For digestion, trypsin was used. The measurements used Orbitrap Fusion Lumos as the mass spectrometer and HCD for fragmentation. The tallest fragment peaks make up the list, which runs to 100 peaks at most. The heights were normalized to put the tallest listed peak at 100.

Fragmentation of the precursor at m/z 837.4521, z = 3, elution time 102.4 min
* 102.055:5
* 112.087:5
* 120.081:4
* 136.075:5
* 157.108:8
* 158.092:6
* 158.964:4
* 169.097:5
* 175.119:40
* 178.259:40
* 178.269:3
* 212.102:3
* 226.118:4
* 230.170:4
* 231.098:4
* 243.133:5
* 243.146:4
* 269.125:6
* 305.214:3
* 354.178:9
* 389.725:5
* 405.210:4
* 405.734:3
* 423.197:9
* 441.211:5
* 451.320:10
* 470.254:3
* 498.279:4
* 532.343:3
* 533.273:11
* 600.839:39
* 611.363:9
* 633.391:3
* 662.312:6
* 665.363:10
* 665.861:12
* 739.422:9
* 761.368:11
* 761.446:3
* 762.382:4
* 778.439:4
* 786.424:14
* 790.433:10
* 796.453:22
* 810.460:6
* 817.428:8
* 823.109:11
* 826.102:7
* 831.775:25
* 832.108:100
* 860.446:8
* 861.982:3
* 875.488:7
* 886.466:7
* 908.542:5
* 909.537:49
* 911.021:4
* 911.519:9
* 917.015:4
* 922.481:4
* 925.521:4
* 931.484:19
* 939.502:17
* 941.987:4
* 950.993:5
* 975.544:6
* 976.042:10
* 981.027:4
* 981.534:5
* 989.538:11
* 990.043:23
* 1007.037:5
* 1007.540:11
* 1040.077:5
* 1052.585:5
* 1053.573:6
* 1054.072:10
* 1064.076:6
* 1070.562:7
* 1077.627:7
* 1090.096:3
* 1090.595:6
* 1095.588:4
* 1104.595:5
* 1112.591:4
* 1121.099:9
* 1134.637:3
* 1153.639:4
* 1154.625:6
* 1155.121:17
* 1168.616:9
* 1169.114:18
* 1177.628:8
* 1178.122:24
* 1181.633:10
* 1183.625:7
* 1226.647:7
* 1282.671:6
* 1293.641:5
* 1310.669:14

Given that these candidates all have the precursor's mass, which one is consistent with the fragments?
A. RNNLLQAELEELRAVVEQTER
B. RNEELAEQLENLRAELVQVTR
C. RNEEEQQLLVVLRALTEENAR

RNNLLQAELEELRAVVEQTER, candidate A. Count of matched b and y ions: 27 for A, 3 for B and 3 for C.

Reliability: 99%
Identified fragments:
175.119 y1
600.839 y10++
831.775 prec-NH3+++
990.043 b17++ isotope
931.484 y8
1169.114 y20-NH3++
939.502 b8
1310.669 b11
786.424 y13++
665.861 y11++ isotope
1007.540 y17++ isotope
989.538 b17++
533.273 y4
790.433 b13++
665.363 y11++
1054.072 b18++ isotope
1181.633 b10
739.422 b6
611.363 b5
1168.616 b20++
157.108 y1-H2O
1177.628 y20++
860.446 y7
875.488 b15++
1070.562 y9-NH3
886.466 y15++
810.460 b7
1053.573 b18++
662.312 y5
1282.671 a11
158.092 y1-NH3
112.087 Imm-R-NH3
981.534 b17-NH3++ isotope
1007.037 y17++
1052.585 b9
243.133 internal EL
102.055 Imm-E
1293.641 b11-NH3
498.279 b4
1095.588 b19-NH3++
941.987 y16-NH3++
922.481 b8-NH3
231.098 internal TE
1153.639 a10
981.027 b17-NH3++
405.210 y3
405.734 b7++
470.254 b8++